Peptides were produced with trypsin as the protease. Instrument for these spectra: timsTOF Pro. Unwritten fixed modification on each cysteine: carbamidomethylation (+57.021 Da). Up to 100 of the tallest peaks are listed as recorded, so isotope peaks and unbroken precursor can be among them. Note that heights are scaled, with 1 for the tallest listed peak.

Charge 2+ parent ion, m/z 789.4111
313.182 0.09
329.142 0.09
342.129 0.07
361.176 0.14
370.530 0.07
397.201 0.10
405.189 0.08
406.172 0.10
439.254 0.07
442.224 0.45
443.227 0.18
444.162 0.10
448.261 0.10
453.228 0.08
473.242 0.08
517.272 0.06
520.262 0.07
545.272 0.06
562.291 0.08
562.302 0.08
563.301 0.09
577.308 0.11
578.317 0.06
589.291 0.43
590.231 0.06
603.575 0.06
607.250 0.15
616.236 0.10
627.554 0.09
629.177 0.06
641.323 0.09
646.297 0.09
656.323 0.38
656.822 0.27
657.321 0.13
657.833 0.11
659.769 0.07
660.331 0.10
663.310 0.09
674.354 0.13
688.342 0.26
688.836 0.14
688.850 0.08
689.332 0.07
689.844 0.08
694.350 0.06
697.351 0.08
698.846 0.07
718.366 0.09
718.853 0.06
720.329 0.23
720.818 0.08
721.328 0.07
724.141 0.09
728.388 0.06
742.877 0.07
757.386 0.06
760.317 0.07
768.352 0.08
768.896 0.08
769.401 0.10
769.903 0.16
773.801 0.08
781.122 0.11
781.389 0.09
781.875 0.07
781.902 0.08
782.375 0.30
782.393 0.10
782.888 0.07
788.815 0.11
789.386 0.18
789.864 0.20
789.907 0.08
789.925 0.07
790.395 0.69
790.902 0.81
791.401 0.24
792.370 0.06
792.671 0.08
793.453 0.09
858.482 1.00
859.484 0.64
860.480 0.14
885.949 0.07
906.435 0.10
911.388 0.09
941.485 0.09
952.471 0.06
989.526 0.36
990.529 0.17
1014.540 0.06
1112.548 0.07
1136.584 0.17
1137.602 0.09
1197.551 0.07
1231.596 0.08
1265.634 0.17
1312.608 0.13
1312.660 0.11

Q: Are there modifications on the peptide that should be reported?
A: Modifications to report: none.

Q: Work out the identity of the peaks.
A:
577.308 → y5
858.482 → y8 +PAL
989.526 → y9 +M
1136.584 → y10 +F
1265.634 → y11 +E
697.351 → y12^2+ +Q
313.182 → b3 +AIQ
442.224 → b4 +E
589.291 → b5 +F
720.329 → b6 +M
1231.596 → b11
688.342 → y12-H2O^2+
1112.548 → b10-H2O
443.227 → b4 isotope
578.317 → y5 isotope
688.850 → y12-H2O^2+ isotope
721.328 → b6 isotope
859.484 → y8 isotope
860.480 → y8 2nd isotope
990.529 → y9 isotope

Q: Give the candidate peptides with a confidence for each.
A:
  AIQEFMPALETLSK (0.99)

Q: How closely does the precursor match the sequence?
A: Against the calculated m/z of 789.4158, the error is -6.0 ppm.